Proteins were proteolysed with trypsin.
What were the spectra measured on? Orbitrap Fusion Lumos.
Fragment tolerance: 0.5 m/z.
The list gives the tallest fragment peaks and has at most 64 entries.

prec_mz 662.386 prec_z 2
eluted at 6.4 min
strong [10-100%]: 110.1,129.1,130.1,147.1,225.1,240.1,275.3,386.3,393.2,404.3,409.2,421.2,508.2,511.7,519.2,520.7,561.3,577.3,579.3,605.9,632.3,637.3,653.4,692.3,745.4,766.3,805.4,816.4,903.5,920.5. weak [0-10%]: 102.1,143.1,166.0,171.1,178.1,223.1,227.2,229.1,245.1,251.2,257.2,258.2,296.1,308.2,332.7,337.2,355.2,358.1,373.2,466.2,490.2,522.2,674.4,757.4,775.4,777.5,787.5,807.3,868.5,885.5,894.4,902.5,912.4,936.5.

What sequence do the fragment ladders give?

The precursor is at m/z 662.386, its charge is 2+, and its neutral mass is 1322.757 Da.

Start at 19.018 (water plus a proton) and follow the y series from the C-terminus:
y1 147.1: +128.1 = K/Q
y2 275.3: +128.2 = K/Q
y3 404.3: +129.0 = E
y4 519.2: +114.9 = D
y5 632.3: +113.1 = L/I
y6 745.4: +113.1 = L/I
y7 816.4: +71.0 = A
y8 903.5: +87.1 = S
Step from the final y ion to the whole peptide (MH+): 420.3 = a gap, not read here

Here is the b series, read from the N-terminus and starting from a proton (1.007):
b2 171.1: +170.1 = possibly A + V, or G + L/I
b4 421.2: +250.1 = possibly H + L/I, or S + Y
b5 508.2: +87.0 = S
b6 579.3: +71.1 = A
b7 692.3: +113.0 = L/I
b8 805.4: +113.1 = L/I
b9 920.5: +115.1 = D
The last b ion falls 385.3 short of MH+ minus water, which corresponds to a gap, not read here

So far the sequence reads [gap 170.1][gap 250.1]SALLDE(K/Q)(K/Q), with masses in place of the unread parts. Any L could be I.

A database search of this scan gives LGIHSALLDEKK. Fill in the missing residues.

The gap of 170.1 is LG, calculated 170.106.
The gap of 250.1 is IH, calculated 250.143.
Total: 1322.756 Da calculated, 1322.757 Da from the precursor.

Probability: 99%
Peak annotations:
- 110.1: immonium H
- 129.1: y1-H2O
- 143.1: a2
- 147.1: y1
- 171.1: b2
- 257.2: y2-H2O
- 258.2: y2-NH3
- 275.3: y2
- 373.2: y6²⁺
- 386.3: y3-H2O
- 393.2: a4
- 404.3: y3
- 409.2: y7²⁺
- 421.2: b4
- 490.2: b5-H2O
- 508.2: b5
- 511.7: y9-H2O²⁺
- 519.2: y4
- 520.7: y9²⁺
- 561.3: b6-H2O
- 577.3: y10²⁺
- 579.3: b6
- 605.9: y11²⁺
- 632.3: y5
- 653.4: parent-H2O²⁺
- 674.4: b7-H2O
- 692.3: b7
- 745.4: y6
- 777.5: a8
- 787.5: b8-H2O
- 805.4: b8
- 816.4: y7
- 885.5: y8-H2O
- 902.5: b9-H2O
- 903.5: y8
- 920.5: b9